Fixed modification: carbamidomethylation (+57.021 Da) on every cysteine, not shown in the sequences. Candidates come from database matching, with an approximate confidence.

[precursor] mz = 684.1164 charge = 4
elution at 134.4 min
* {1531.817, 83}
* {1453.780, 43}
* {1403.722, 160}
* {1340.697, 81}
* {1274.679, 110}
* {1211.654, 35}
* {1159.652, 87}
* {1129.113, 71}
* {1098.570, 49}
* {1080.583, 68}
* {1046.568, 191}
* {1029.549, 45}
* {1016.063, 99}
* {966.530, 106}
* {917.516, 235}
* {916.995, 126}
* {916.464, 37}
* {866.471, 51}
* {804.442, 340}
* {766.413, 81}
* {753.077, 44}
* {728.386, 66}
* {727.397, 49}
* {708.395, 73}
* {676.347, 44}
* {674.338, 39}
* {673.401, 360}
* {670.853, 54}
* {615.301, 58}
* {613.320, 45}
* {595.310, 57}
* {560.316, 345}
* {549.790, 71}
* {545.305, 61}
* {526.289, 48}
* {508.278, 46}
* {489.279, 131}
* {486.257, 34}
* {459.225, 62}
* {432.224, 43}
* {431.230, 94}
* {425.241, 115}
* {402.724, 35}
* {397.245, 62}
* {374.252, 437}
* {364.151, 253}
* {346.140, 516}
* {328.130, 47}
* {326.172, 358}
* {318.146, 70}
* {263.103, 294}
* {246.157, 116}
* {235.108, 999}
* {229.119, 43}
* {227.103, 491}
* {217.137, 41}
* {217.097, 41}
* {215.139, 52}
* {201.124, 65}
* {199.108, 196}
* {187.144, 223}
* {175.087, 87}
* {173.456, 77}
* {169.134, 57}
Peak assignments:
374.252 → y3+ +ARK
489.279 → y4+ +D
560.316 → y5+ +A
673.401 → y6+ +L
804.442 → y7+ +M
402.724 → y7++
1046.568 → y9+ +EL
1159.652 → y10+ +I
1274.679 → y11+ +D
1403.722 → y12+ +E
1531.817 → y13+ +K
766.413 → y13++
866.471 → y15++ +SI
916.995 → y16++ +T
966.530 → y17++ +V
1016.063 → y18++ +V
1080.583 → y19++ +E
1129.113 → y20++ +P
753.077 → y20+++
263.103 → b2+ +DF
364.151 → b3+ +T
1029.549 → y9-NH3+
346.140 → b3-H2O+
459.225 → b4-H2O+
235.108 → a2+
187.144 → int. TI-CO
199.108 → int. PE-CO
201.124 → int. VT
215.139 → int. TI
227.103 → int. PE
229.119 → int. EV
326.172 → int. PEV
425.241 → int. PEVV
486.257 → int. IKED
526.289 → int. PEVVT
613.320 → int. PEVVTS
Peptide matches:
1. DFTIPEVVTSIKEDIELMLADARK, almost certain, 99%
Mods: none | Elemental formula: C121H201N29O40S | Calculated mass: 2732.4306 Da | Share of listed intensity explained: 79% | From protein: Ferritin-like protein (HMPREF0397_0956, D5RCM1) | Protein positions: 85-108 | Protein's organism: Fusobacterium nucleatum

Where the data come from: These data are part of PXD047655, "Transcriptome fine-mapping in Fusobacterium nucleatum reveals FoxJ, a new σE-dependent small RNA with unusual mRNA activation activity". Taxonomy: Fusobacterium nucleatum subsp. nucleatum ATCC 23726. Experimental condition: strain: ATCC 23726; material: cells; genome: NZ_CP028109.1. Peptides were produced with trypsin as the protease. Instrument: Orbitrap Fusion, HCD.